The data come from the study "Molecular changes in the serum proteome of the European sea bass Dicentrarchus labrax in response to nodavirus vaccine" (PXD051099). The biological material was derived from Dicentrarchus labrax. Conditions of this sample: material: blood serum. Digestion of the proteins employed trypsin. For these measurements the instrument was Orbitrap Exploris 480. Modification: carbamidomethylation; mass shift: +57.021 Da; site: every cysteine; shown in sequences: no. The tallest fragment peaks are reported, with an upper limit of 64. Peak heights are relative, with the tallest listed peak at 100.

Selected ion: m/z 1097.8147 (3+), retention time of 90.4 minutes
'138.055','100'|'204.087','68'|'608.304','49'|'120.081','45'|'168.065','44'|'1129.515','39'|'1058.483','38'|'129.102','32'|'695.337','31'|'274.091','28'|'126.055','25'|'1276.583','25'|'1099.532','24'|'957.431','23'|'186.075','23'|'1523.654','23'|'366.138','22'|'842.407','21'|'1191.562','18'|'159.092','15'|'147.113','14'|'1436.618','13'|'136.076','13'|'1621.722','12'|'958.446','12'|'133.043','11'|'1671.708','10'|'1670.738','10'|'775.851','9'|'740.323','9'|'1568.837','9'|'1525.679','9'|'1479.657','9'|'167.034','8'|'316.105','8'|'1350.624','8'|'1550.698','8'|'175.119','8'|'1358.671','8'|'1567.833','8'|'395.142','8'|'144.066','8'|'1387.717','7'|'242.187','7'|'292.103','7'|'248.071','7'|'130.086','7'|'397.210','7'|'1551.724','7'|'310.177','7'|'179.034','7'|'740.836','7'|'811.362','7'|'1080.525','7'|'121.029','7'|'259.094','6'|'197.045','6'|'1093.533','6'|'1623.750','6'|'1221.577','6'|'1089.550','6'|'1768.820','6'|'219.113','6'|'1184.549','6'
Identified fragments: Imm-F at 120.08, y1-H2O+ at 129.10, y1-NH3+ at 130.09, Imm-C(cam) at 133.04, Imm-Y at 136.08, y1+ at 147.11, internal-FA at 219.11, b2+ at 242.19, internal-SC at 248.07, internal-EE at 259.09, y2+ at 310.18, internal-FSC at 395.14, y3+ at 397.21, y5+ at 608.30, y6+ at 695.34, b13++ at 740.32, b14++ at 775.85, b15++ at 811.36, y7+ at 842.41, y8+ at 957.43, y9+ at 1058.48, y10+ at 1129.52, b11+ at 1221.58, y11+ at 1276.58, b12+ at 1350.62, y12+ at 1436.62, b13+ at 1479.66, y13+ at 1523.65, b14+ at 1550.70, b15+ at 1621.72, y14+ at 1670.74, b16+ at 1768.82
Ranking:
1. LKVFASSDEDEEEAAFSCFATDFSPNSYK, probability 99%
Chemical formula: C145H207N33O53S; Calculated mass: 3290.4238 Da; Backbone bonds with an ion: 18 of 28; Source protein: Ig-like domain-containing protein (A0A8C4IS96); Measured neutral mass: 3290.422 Da; Termini: one end was not made by the enzyme; Order not fixed by the main ion series: L1-K2, V3-E11, P25-N26